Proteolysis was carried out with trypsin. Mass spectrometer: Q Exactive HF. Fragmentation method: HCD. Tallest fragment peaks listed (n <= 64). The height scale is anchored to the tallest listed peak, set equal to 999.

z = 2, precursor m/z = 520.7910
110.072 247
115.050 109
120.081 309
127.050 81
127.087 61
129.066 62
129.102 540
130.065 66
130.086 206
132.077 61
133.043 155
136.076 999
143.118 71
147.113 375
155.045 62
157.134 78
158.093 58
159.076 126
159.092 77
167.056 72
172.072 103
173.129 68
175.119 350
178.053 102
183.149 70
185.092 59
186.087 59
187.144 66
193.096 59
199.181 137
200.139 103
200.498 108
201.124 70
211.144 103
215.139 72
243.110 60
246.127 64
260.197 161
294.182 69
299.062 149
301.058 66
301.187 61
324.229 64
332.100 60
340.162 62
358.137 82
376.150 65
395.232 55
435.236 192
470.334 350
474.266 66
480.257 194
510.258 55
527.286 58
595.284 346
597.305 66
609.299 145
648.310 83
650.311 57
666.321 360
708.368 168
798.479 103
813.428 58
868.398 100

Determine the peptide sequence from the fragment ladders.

The precursor at m/z 520.7910, charge 2+, has a neutral mass of 1039.567 Da.

y series, reading in from the C-terminus, initial value water plus a proton (19.018):
y1 147.113: +128.095 = K
y2 260.197: +113.084 = L/I
y4 470.334: +210.137 = tentatively L/I + P, order unknown
y(n) 798.479: +328.145 = a gap (residues unknown)
Subtract the last y ion from the whole peptide (MH+): 242.10 = tentatively N + Q, order unknown

From the N-terminus, the b series, with one proton (1.007) as its origin:
b(n) 115.050: +114.043 = perhaps N, or G + G
b(n) 243.110: +128.060 = Q
b(n) 358.137: +115.027 = D

Joining the ladders at b 358.137 and y 470.334: 213.11 = tentatively G + R, or N + V, order unknown

Result: {114.043}QD{213.11}{210.137}LK, incomplete where a mass is shown. L stands for leucine or isoleucine, which have the same mass.

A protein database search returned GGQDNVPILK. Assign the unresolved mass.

114.043: GG, 114.043 by calculation
213.11: NV, 213.111 by calculation
210.137: PI, 210.137 by calculation
Its calculated mass is 1039.566 Da, and the precursor gives 1039.567.

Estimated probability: 0.99
Fragment annotation:
b2+	115.050
y1-H2O+	129.102
y1-NH3+	130.086
y1+	147.113
b3+	243.110
y2+	260.197
b4+	358.137
y4+	470.334
y7+	798.479
Probably co-isolated: GNC(+57.02)LDSFAR (2+, m/z 520.24): b2+ 172.072, y1+ 175.119, y4+ 480.257, y5+ 595.284, y6+ 708.368, y7+ 868.398